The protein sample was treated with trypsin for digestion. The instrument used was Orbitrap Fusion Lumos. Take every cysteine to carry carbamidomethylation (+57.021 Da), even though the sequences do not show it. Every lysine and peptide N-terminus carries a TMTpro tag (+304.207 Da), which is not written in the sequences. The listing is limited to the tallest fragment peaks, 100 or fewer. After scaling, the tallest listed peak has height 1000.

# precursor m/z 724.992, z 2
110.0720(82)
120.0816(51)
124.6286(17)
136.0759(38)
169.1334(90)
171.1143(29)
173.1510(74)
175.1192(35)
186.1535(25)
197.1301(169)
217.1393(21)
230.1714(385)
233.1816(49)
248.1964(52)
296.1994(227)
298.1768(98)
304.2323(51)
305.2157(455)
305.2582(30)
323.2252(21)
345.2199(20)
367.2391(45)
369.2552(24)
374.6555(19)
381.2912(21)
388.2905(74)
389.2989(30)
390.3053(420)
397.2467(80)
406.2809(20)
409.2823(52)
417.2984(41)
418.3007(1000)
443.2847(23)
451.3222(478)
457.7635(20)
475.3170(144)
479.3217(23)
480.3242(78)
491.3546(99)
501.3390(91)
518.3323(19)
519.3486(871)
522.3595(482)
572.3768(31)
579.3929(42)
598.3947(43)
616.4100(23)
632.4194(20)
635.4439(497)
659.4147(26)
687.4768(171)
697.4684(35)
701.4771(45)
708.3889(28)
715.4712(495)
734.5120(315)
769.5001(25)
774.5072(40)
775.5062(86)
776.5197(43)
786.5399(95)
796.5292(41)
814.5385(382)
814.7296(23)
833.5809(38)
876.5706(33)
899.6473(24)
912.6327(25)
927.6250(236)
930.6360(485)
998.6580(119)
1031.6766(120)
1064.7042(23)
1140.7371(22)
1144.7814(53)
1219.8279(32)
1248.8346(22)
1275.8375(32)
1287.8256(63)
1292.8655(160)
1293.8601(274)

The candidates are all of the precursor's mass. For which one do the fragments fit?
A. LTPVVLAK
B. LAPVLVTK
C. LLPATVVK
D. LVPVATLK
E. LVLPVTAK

A
Matched b and y fragment ions: 14 for A, 4 for B, 4 for C, 4 for D and 6 for E.

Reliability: 99%
Annotated peaks: {"169.1334": "int PV-CO", "197.1301": "int PV", "296.1994": "int PVV", "298.1768": "int TPV", "305.2157": "whole tag", "390.3053": "a1", "397.2467": "int TPVV", "409.2823": "int PVVL", "417.2984": "y5^2", "418.3007": "b1", "451.3222": "y1", "491.3546": "a2", "501.3390": "b2-H2O", "519.3486": "b2", "522.3595": "y2", "598.3947": "b3-H2O", "635.4439": "y3", "687.4768": "a4", "715.4712": "b4", "734.5120": "y4", "786.5399": "a5", "796.5292": "b5-H2O", "814.5385": "b5", "833.5809": "y5", "927.6250": "b6", "930.6360": "y6", "998.6580": "b7", "1031.6766": "y7"}